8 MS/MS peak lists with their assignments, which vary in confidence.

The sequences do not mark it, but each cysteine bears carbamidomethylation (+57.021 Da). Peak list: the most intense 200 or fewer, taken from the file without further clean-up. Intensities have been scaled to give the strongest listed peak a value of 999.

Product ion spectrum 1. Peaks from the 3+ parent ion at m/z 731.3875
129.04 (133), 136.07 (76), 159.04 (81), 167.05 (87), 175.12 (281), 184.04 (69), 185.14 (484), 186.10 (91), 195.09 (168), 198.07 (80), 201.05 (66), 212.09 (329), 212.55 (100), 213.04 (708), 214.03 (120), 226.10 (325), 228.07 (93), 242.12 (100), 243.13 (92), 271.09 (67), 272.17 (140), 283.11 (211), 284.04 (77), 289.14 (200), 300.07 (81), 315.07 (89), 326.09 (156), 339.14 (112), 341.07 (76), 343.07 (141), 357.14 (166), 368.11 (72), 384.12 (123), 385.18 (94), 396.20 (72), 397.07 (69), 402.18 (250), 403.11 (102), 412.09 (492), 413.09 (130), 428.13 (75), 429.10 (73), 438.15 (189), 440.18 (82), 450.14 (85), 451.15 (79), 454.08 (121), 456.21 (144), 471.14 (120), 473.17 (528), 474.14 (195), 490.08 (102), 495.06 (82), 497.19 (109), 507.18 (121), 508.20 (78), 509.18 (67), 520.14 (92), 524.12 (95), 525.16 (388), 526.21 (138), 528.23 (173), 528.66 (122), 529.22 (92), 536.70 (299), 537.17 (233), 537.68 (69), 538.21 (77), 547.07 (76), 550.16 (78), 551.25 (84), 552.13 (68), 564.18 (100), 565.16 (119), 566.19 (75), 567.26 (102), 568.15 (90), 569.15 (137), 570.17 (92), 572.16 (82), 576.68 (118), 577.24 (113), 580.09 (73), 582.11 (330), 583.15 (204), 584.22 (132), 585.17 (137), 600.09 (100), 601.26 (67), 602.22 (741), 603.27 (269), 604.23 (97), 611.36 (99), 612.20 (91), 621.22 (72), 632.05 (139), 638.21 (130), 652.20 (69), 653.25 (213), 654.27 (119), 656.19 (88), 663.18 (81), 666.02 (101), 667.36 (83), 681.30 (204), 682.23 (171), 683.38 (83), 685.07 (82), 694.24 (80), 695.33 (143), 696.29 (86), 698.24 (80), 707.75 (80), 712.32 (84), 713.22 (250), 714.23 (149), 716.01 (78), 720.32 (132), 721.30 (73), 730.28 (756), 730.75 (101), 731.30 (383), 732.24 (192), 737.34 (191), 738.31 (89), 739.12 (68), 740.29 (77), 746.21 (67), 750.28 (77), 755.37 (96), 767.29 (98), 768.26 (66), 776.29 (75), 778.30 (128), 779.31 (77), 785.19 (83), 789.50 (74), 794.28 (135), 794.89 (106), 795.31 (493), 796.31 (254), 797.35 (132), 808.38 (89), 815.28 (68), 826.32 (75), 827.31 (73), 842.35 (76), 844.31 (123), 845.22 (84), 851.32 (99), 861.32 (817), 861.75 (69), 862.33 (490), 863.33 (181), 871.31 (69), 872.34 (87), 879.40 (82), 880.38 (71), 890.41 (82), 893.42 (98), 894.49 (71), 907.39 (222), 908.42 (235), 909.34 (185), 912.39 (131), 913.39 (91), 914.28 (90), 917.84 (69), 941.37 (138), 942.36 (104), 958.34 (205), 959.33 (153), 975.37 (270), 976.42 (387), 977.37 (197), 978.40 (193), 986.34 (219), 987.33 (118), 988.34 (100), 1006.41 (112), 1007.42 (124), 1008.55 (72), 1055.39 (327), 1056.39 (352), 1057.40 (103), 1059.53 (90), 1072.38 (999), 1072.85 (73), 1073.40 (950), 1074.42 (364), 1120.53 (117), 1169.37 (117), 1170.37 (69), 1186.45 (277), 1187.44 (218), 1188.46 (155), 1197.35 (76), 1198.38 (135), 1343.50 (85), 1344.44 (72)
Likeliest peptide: no peptide assigned

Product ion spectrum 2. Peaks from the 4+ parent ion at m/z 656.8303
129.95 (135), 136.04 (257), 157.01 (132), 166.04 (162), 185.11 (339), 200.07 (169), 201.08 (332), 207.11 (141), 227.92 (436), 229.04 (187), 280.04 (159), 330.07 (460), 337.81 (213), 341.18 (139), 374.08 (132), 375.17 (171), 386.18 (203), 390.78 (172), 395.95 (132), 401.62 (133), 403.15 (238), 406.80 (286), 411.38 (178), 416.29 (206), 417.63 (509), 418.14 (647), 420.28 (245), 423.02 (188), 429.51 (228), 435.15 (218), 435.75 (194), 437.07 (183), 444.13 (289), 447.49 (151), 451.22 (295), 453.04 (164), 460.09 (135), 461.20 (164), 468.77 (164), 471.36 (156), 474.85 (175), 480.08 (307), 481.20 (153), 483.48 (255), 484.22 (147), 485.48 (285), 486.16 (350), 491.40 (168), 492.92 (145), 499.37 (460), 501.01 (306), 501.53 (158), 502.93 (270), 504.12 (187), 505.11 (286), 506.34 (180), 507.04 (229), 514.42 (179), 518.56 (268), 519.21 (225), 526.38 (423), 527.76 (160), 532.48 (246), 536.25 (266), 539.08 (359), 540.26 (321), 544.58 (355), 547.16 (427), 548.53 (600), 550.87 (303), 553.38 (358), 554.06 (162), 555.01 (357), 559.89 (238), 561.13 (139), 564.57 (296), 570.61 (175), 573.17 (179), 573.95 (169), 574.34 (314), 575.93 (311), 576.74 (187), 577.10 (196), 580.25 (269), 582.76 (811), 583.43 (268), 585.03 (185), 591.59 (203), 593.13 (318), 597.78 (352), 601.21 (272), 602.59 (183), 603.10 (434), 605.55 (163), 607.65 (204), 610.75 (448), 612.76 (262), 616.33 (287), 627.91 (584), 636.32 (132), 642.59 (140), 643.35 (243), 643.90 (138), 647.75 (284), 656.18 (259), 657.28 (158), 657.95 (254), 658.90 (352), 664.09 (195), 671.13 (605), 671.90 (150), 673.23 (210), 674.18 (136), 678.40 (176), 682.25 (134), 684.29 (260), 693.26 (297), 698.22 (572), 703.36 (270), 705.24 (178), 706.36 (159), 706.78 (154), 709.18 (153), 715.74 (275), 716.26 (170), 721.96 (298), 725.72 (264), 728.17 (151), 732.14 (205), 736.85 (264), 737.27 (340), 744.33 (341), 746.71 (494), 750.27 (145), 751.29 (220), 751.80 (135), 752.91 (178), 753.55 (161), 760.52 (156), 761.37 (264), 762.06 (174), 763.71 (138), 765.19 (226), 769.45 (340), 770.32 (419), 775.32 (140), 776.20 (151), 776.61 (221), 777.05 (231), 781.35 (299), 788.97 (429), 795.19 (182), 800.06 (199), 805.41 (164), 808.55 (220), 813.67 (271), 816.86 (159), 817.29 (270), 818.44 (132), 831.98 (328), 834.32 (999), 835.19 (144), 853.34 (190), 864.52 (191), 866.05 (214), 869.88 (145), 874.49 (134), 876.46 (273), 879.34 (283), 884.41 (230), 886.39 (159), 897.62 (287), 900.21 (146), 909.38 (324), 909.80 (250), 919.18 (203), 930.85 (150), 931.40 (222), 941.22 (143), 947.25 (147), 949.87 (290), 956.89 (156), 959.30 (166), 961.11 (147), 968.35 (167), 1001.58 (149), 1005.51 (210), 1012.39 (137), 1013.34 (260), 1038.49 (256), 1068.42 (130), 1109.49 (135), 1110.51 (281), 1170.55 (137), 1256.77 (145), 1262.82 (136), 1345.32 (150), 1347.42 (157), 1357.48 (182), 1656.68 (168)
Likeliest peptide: LVDHAKPDESKADLGLTPSQM(+15.99)AER
Estimated confidence: 80%
Runners-up: none
Fragment matches:
a2	185.11
y3	375.17
b15^3	526.38
b5	536.25
b10^2	547.16
y10^2	553.38
b17^3	597.78
b11^2	610.75
y6	737.27
b7	761.37
b15^2	788.97
y7	834.32
y7 13C	835.19
b8	876.46
b9	1005.51

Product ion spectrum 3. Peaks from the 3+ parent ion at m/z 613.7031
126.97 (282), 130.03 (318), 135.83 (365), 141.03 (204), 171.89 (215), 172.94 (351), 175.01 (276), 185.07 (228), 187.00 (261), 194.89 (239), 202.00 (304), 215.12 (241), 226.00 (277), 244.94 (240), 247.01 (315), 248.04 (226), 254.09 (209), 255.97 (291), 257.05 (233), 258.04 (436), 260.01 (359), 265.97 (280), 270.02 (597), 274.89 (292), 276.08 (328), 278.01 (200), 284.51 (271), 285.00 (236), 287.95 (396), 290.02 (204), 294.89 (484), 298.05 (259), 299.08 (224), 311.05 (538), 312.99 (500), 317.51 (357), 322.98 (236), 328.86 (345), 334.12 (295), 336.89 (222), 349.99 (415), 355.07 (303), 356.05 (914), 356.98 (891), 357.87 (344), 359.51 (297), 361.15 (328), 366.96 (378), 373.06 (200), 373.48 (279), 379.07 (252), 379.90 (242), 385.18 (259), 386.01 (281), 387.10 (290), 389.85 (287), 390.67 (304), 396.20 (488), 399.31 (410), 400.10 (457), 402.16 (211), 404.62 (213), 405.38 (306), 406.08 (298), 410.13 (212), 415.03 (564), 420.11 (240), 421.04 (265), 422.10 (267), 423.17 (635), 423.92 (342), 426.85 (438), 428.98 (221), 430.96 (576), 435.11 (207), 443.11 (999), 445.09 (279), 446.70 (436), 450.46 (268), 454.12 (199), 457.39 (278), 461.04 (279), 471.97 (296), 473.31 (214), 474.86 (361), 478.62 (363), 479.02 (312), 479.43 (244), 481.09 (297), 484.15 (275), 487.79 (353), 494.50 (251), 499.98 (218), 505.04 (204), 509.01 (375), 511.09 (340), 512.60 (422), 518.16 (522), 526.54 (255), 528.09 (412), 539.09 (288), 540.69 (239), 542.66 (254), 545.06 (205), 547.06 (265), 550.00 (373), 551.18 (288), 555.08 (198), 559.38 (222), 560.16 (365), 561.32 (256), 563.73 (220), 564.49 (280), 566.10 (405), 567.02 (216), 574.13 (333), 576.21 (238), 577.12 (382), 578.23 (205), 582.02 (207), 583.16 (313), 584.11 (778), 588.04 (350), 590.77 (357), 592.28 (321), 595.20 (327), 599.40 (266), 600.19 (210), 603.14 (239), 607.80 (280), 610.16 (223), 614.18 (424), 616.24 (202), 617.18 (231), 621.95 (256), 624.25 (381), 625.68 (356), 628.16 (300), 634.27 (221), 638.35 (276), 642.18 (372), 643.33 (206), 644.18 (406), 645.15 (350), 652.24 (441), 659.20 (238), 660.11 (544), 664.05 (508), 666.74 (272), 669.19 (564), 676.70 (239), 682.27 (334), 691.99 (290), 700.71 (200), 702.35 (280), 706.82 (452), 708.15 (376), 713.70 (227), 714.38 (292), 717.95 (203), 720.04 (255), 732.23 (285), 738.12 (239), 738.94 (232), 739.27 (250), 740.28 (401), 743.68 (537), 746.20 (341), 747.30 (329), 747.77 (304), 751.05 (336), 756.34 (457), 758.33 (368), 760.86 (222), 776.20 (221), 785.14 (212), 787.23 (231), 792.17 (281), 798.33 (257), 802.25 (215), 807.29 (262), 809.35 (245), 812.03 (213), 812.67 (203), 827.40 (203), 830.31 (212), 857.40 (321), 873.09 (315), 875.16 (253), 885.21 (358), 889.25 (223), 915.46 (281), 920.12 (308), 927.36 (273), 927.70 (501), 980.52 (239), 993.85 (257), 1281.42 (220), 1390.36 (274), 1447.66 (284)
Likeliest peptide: unknown

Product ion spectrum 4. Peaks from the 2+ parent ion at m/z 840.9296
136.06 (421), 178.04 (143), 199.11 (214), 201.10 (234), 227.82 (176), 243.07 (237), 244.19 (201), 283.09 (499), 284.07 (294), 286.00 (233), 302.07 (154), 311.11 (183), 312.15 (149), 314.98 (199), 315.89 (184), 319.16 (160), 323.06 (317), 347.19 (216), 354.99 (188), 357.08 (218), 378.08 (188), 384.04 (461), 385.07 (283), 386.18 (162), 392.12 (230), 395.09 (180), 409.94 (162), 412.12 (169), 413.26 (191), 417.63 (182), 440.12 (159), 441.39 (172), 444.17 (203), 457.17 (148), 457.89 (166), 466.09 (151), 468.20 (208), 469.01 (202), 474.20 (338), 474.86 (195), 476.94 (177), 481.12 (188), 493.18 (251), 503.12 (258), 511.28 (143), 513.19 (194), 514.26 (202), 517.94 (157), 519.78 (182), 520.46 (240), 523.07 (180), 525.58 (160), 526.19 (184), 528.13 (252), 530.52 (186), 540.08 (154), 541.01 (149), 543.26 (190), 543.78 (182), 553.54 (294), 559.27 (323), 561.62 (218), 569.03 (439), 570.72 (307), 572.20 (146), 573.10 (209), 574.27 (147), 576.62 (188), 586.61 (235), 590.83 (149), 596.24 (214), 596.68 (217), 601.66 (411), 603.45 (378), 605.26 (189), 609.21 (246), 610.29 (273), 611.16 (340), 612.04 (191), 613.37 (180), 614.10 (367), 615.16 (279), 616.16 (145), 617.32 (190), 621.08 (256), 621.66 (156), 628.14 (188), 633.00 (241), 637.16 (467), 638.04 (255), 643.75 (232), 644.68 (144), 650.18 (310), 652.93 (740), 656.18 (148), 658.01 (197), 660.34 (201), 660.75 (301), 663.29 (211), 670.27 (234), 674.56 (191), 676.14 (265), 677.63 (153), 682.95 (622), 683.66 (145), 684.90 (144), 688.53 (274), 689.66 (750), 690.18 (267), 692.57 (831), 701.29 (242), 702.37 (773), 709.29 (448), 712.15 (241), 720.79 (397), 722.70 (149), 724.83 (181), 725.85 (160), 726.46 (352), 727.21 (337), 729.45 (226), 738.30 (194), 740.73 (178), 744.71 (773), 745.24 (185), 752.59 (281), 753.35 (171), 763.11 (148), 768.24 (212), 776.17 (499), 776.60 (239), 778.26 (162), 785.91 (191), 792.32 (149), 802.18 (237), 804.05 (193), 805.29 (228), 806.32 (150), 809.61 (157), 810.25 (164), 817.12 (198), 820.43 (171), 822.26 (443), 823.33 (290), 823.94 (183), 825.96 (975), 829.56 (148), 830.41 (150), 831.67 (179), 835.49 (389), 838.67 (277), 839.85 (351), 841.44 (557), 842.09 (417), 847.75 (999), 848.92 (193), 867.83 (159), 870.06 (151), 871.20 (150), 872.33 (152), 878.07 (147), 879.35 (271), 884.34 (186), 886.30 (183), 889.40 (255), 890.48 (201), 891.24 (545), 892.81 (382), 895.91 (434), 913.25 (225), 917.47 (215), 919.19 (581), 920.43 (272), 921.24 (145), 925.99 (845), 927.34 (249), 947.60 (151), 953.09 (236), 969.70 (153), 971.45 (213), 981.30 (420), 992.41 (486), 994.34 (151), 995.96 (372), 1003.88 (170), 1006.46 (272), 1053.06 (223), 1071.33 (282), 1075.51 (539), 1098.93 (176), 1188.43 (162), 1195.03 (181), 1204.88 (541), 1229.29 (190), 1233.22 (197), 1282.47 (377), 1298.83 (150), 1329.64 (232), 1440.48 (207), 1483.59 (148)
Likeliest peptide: no peptide assigned

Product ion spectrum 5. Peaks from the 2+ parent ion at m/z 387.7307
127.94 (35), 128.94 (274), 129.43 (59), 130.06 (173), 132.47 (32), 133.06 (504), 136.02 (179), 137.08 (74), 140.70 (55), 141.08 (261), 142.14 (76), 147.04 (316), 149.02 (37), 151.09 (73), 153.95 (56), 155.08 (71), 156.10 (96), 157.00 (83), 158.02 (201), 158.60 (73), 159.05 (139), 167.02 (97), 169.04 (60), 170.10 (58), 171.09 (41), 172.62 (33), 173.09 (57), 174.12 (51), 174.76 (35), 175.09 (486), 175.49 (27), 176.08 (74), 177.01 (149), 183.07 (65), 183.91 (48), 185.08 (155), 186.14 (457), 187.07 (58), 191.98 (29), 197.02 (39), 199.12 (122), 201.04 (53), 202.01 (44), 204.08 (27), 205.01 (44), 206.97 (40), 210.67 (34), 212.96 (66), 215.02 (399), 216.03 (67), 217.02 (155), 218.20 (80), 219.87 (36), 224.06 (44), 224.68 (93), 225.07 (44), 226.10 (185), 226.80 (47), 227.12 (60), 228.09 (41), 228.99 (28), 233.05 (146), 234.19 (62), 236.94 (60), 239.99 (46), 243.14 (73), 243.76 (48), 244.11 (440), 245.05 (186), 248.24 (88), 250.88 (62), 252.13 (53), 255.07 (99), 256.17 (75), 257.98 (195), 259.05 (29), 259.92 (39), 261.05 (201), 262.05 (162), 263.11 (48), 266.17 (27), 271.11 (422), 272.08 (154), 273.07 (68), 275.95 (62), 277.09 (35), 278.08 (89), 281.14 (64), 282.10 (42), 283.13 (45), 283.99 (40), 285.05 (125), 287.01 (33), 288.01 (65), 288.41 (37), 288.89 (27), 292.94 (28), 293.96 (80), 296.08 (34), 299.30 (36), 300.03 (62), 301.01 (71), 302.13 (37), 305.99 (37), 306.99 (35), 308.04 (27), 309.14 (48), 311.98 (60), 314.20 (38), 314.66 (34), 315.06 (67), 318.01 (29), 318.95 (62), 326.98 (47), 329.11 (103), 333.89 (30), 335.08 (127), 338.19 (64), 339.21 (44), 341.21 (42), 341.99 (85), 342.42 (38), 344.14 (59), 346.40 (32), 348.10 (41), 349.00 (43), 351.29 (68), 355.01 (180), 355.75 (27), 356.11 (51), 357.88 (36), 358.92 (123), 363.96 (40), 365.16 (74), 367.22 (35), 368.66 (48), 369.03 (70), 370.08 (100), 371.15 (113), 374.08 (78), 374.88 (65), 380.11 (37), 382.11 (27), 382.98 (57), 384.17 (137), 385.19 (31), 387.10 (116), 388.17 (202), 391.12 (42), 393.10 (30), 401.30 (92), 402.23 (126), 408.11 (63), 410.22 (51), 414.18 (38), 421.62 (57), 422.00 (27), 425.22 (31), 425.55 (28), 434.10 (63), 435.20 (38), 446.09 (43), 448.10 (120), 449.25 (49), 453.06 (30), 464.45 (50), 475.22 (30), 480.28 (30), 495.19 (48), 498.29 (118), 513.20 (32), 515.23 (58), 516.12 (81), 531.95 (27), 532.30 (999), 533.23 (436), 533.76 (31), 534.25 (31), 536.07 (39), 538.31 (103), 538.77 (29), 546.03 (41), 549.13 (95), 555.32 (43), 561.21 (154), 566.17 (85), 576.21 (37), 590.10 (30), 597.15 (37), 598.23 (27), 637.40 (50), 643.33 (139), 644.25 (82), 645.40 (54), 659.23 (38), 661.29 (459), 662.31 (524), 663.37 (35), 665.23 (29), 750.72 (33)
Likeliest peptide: LAGIMAAK
Estimated confidence: 80%
Runners-up: none
Fragment matches:
y1	147.04
b2-18	167.02
b2	185.08
b3-18	224.06
y3-18	271.11
y5	533.23
y7	661.29

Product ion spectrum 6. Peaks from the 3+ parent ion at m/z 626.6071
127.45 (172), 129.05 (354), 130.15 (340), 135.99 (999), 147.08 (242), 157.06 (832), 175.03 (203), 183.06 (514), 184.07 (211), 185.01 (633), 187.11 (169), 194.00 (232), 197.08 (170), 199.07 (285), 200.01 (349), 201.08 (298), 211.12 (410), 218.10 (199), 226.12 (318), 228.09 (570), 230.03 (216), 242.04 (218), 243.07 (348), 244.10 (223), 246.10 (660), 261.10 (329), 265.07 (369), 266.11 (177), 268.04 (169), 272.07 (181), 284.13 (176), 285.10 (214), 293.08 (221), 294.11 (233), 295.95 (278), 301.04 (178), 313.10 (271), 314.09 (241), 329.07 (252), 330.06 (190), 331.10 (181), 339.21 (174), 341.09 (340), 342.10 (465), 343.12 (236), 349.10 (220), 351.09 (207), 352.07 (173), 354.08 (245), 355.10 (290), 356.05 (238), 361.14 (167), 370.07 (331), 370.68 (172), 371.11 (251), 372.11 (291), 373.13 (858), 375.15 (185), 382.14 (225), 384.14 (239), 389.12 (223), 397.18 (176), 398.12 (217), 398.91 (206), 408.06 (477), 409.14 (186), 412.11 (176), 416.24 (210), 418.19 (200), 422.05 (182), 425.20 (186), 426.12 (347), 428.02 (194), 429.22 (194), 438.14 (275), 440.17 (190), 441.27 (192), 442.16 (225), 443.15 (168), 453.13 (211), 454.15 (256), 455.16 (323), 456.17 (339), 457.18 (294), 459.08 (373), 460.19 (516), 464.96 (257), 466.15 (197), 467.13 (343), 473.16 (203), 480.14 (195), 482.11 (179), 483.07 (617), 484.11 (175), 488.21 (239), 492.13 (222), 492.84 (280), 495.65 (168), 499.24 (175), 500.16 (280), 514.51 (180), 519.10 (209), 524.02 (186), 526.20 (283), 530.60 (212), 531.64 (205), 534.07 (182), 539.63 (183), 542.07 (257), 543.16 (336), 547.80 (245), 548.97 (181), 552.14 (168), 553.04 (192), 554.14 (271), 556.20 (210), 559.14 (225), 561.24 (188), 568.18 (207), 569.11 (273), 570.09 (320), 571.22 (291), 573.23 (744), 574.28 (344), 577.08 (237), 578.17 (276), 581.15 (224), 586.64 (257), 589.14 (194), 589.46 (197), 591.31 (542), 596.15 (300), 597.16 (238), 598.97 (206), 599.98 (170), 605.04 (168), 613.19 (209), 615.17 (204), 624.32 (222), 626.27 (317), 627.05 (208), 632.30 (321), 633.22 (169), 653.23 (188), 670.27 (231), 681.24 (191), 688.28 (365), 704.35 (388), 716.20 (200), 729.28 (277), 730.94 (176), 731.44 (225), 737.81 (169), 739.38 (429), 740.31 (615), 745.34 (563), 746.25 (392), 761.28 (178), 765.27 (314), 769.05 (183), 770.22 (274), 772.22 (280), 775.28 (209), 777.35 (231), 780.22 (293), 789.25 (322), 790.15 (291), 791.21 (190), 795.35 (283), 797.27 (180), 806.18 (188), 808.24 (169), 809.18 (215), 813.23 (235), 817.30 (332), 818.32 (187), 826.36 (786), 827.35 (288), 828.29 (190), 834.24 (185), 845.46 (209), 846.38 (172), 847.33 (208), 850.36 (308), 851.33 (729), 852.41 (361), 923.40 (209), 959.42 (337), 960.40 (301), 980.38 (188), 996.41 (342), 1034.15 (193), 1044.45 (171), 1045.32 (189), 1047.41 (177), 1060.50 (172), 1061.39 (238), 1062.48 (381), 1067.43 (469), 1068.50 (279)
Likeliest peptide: not identified

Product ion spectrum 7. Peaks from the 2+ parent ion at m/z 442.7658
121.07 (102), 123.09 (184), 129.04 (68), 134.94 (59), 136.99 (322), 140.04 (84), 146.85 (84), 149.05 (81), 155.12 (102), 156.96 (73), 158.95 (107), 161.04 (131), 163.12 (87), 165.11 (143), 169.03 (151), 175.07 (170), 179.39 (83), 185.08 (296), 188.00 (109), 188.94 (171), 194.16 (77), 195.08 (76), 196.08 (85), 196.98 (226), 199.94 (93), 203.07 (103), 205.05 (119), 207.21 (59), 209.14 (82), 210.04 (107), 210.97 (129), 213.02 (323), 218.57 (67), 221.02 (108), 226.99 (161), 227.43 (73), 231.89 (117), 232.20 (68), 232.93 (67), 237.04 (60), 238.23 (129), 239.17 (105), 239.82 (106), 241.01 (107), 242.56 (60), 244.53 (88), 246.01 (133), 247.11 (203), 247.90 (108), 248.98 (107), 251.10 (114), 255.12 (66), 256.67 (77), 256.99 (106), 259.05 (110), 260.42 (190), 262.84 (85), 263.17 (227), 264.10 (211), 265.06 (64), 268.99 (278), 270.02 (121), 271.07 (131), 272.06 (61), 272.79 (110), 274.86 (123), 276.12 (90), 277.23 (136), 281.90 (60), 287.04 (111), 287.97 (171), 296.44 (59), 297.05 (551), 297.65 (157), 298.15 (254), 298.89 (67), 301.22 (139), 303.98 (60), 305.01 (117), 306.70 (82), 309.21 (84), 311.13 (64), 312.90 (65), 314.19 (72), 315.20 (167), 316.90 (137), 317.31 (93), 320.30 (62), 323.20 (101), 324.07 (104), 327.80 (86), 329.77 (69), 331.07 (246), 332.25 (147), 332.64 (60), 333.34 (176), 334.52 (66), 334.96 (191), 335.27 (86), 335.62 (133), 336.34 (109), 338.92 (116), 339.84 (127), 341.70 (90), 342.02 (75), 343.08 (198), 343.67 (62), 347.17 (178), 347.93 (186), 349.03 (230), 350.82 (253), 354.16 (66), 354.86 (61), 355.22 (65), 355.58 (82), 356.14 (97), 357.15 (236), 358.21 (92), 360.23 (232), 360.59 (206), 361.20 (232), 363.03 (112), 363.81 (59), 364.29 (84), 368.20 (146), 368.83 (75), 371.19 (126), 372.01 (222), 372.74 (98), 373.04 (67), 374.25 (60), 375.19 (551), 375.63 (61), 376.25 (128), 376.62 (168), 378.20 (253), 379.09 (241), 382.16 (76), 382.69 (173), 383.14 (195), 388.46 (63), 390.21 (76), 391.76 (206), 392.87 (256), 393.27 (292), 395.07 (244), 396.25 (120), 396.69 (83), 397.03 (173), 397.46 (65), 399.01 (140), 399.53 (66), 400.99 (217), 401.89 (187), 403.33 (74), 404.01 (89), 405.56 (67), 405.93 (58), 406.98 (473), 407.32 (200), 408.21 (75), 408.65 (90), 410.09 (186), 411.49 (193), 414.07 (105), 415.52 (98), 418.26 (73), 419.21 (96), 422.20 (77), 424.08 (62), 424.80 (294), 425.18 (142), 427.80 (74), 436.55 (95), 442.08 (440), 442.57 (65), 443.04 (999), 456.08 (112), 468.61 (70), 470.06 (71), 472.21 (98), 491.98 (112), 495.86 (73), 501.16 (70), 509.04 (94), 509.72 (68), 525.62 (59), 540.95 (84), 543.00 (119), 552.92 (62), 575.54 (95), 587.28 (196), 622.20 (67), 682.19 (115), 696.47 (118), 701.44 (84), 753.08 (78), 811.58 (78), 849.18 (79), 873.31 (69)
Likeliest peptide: none found

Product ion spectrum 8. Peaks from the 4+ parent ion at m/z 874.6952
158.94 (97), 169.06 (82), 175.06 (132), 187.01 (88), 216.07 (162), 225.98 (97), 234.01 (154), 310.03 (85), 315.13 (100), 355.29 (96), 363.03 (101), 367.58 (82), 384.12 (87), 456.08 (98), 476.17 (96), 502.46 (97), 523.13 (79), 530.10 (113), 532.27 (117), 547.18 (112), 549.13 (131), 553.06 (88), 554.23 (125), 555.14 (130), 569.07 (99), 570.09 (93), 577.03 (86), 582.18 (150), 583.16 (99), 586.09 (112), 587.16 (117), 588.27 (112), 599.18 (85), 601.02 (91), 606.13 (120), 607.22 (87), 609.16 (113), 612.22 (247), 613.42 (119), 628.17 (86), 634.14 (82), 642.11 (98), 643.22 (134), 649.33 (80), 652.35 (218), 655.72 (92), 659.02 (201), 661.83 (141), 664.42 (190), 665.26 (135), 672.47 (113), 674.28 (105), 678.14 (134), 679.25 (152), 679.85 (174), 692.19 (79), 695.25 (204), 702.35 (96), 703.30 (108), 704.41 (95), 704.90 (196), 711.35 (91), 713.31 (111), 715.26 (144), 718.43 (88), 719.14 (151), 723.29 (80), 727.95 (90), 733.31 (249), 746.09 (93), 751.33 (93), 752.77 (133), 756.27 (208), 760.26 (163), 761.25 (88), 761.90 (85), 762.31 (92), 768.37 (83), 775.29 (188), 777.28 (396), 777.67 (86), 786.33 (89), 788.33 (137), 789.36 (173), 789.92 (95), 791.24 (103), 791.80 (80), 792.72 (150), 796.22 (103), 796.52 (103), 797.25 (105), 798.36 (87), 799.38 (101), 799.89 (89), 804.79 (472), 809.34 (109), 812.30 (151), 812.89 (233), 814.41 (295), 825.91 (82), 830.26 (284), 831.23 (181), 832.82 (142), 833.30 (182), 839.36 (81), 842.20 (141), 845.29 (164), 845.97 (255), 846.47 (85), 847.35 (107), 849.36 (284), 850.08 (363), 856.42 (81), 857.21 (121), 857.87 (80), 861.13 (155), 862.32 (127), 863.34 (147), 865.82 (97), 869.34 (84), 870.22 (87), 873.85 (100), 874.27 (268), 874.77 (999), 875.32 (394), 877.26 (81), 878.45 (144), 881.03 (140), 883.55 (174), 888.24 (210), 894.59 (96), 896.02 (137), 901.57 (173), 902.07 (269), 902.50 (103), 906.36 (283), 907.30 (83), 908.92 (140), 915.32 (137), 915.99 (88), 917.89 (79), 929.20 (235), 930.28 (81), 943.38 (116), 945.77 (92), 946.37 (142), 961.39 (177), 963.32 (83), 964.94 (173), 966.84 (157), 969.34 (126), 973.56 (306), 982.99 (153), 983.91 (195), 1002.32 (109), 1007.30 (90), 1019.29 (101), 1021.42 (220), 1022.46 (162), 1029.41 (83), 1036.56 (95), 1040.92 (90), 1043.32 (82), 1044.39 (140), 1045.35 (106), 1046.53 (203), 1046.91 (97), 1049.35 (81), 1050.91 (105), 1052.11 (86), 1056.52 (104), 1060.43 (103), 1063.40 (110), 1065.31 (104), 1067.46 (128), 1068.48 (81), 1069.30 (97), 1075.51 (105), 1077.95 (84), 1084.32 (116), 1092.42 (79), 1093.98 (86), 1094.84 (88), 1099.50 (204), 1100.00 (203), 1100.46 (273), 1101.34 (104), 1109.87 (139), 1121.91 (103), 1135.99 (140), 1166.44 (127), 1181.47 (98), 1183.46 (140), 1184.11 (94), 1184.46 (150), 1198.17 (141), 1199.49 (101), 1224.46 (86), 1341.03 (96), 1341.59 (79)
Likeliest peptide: unassigned

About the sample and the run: Sample species: Trichodesmium erythraeum IMS101. Experimental condition: strain: IMS101. Cleavage enzyme: trypsin. Acquisition was done on Orbitrap Fusion. Expect fragment mass errors of up to 0.5 m/z.